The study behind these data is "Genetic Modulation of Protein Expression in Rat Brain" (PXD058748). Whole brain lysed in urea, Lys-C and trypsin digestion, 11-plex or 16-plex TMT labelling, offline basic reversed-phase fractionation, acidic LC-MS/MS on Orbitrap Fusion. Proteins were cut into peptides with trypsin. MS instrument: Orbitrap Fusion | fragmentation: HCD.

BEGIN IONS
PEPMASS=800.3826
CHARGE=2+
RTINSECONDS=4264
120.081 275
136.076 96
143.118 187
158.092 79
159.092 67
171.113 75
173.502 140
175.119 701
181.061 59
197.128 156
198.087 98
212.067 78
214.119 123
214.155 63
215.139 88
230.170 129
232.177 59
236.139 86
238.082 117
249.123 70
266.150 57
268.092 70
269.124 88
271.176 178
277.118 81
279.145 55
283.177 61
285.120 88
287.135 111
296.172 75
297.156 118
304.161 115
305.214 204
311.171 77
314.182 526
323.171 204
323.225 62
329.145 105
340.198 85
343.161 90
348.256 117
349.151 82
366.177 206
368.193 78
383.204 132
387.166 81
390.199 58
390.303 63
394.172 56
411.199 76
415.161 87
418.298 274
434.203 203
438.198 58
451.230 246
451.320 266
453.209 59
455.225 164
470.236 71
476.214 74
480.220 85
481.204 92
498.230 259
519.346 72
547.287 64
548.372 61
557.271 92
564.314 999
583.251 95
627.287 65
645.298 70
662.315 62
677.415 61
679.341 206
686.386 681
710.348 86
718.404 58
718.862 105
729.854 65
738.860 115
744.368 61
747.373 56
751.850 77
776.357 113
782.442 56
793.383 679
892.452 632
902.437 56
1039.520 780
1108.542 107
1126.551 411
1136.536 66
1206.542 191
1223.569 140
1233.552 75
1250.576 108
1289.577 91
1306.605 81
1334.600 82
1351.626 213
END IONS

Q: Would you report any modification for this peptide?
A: Yes. Modification entry: acetylation on the N-terminus and oxidation on M3.

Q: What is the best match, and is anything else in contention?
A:
* (ac)-GIM(ox)NSFVNDIFER (0.90)

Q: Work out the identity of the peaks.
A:
  564.314 y(4)+
  1039.520 y(8)+
  175.119 y(1)+
  793.383 y(6)+
  892.452 y(7)+
  1126.551 y(9)+
  120.081 Imm-F
  451.230 y(3)+
  679.341 y(5)+
  434.203 y(3)-NH3+
  1223.569 y(10)-NH3+
  304.161 y(2)+
  776.357 y(6)-NH3+
  287.135 y(2)-NH3+
  1108.542 y(9)-H2O+
  329.145 int. VND
  343.161 int. NDI
  349.151 int. NSF
  158.092 y(1)-NH3+
  476.214 int. FVND
  547.287 y(4)-NH3+
  662.315 y(5)-NH3+

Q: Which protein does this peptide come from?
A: Histone H2B type 1 (Q00715), residues 61 to 73 (other genes whose proteins hold it: 17).

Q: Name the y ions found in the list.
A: y1, y2, y3, y4, y5, y6, y7, y8 and y9.

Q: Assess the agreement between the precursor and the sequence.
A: Theoretical m/z = 800.3772, thus error = +6.7 ppm.

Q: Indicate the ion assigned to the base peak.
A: At m/z 564.314: y(4)+, corresponding to the last 4 residues (IFER), charge 1+.